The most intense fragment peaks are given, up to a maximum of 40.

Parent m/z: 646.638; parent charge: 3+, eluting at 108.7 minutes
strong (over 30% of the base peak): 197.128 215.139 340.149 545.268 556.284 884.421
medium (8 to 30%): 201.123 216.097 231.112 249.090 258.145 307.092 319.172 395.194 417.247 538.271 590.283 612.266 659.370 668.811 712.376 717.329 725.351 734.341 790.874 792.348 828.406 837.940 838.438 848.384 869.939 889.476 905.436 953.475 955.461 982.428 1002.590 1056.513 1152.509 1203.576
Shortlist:
1. EIDMILYREDDPEGSR (90%)
Chemical formula: C81H128N22O31S; Explained intensity: 33%; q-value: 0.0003; Protein: DUF4292 domain-containing protein (CT1212, Q8KD43); Residues: 247-262; Residues whose order the peaks leave open: E1-I2, Y7-D11, P12-E13, G14-R16
Peak annotations:
mz,ion
215.139,a2
216.097,y4-17^2+
319.172,y3
340.149,b3-18
545.268,y5
612.266,y10^2+
668.811,y11^2+
725.351,y12^2+
790.874,y13^2+
848.384,y14^2+
Probably mixed in: M[Oxidation]TTVDGLFTAGDGVGASGHK [z=3] - b2 249.090, y6 556.284, y8 712.376, b7 734.341, y10 884.421, y11 955.461, y12 1056.513, y13 1203.576

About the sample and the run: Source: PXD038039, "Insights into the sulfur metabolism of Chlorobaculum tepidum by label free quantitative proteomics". The sample was obtained from Chlorobaculum tepidum TLS. Lysis in S-TRAP buffer, TCEP/IAA, S-TRAP digestion, C18 desalting; nanoLC (C18, 45 min gradient for globules, 180 min for cells) on Orbitrap Fusion Lumos, DDA, HCD. Conditions of this sample: material: whole cell lysate; time: 40 hours post incubation. Protein digestion was performed with trypsin. Peptides were fragmented with HCD.